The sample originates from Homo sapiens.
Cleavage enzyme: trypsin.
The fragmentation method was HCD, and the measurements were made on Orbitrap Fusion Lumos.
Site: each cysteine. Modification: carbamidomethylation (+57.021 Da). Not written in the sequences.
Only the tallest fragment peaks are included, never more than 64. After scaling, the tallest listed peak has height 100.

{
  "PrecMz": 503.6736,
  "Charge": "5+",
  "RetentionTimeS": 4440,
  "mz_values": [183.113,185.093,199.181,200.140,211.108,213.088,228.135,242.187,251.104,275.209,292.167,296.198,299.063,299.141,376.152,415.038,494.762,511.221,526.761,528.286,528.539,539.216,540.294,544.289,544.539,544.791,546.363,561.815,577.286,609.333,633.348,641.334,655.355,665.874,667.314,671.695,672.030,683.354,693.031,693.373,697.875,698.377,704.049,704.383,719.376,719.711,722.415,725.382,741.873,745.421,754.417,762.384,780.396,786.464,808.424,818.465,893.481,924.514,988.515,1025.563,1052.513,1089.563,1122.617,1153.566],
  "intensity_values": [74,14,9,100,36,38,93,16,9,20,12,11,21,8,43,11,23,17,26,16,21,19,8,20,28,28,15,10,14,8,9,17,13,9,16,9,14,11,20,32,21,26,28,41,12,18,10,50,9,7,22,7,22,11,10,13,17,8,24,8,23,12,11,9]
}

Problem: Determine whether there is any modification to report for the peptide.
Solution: Yes. To be listed: oxidation on M14 and oxidation on M16.

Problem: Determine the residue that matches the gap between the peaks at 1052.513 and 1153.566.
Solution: gap=101.053; residue=threonine (T); residue mass=101.048

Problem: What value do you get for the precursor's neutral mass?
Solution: A neutral mass of 2513.332 Da follows from (m/z − 1.00728) × 5.

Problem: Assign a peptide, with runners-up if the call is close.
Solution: LNLPDYYKIIKTPM[Oxidation]DM[Oxidation]GTIKK
Certainty: 0.99

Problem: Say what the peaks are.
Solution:
275.209 y2
546.363 y5
808.424 y7
1052.513 y9
526.761 y9++
1153.566 y10
577.286 y10++
641.334 y11++
697.875 y12++
754.417 y13++
818.465 y14++
693.031 y17+++
725.382 y18+++
228.135 b2
988.515 y9-CH4SO
494.762 y9-CH4SO++
1089.563 y10-CH4SO
609.333 y11-CH4SO++
665.874 y12-CH4SO++
722.415 y13-CH4SO++
786.464 y14-CH4SO++
211.108 b2-NH3
200.140 a2
376.152 int. PDY
539.216 int. PDYY
667.314 int. PDYYK
780.396 int. PDYYKI
698.377 y12++ isotope

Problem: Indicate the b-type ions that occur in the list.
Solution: b2.

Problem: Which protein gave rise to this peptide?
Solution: Bromodomain-containing protein 4 (BRD4, O60885), residues 92 to 112.

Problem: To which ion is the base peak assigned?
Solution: The signal at m/z 200.140 is annotated a2: the first 2 residues (LN), charge 1+, minus CO.

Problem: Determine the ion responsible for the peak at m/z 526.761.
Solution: The ion y9++ gives the peak at m/z 526.761; it corresponds to the last 9 residues (PMDMGTIKK), charge 2+.